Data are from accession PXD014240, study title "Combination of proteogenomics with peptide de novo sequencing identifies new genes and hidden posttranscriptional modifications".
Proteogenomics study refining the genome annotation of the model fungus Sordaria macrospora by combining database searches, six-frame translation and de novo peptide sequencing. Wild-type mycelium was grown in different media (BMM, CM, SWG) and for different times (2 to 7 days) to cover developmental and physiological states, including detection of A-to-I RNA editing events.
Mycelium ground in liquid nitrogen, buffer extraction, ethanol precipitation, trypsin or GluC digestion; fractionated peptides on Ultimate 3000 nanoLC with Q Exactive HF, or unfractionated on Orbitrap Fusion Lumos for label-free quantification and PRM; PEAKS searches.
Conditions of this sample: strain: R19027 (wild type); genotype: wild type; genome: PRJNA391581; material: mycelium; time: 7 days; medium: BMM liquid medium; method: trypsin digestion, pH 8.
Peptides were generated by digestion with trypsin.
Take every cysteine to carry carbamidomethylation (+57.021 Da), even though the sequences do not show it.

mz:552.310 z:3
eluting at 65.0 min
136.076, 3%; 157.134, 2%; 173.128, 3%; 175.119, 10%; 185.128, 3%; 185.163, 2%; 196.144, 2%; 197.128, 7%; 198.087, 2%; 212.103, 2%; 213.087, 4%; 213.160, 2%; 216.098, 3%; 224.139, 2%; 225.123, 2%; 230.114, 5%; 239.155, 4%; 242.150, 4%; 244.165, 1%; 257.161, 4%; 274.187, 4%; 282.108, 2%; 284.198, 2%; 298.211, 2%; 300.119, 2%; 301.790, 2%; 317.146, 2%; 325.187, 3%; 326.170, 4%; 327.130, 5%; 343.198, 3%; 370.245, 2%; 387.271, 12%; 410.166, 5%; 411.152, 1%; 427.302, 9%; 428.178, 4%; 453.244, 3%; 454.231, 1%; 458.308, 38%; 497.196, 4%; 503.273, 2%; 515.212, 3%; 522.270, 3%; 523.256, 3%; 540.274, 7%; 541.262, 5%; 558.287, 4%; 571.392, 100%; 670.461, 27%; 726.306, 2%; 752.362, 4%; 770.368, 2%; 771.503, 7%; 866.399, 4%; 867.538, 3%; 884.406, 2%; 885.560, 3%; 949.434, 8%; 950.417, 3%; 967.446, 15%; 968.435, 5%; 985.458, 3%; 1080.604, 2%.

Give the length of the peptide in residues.
It has 15 residues.

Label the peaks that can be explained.
- 157.134: int(LA-CO)
- 175.119: y1
- 185.128: int(LA)
- 185.163: int(VL-CO)
- 198.087: int(QS-H2O)
- 212.103: int(TQ-H2O)
- 213.087: int(PD)
- 213.160: int(VL)
- 216.098: int(QS)
- 224.139: b2-H2O
- 225.123: b2-NH3
- 230.114: int(TQ)
- 242.150: b2
- 257.161: y2-NH3
- 274.187: y2
- 282.108: int(SPD-H2O)
- 284.198: int(VLA)
- 298.211: int(LAL)
- 300.119: int(SPD)
- 317.146: int(TQS)
- 325.187: b3-H2O
- 326.170: b3-NH3
- 327.130: int(PDN)
- 343.198: b3
- 370.245: y3-NH3
- 387.271: y3
- 428.178: int(QSPD)
- 453.244: b4-H2O
- 454.231: b4-NH3
- 458.308: y4
- 540.274: b5-H2O
- 541.262: b5-NH3
- 558.287: b5
- 571.392: y5
- 670.461: y6
- 752.362: b7-H2O
- 770.368: b7
- 771.503: y7
- 866.399: b8-H2O
- 867.538: y8-H2O
- 884.406: b8
- 967.446: b9-H2O
- 968.435: b9-NH3
- 985.458: b9
- 1080.604: y10-NH3

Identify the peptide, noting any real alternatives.
QLTQSPDNTVLALVR
How sure: secure

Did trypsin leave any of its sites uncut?
Missed cleavages: none.

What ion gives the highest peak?
The m/z 571.392 peak is y5, meaning the last 5 residues (LALVR), charge 1+.

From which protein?
NAD(P)-binding protein (SMACR_07893, A0A8S8ZHY4), residues 20 to 34.

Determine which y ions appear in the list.
y1, y2, y3, y4, y5, y6 and y7.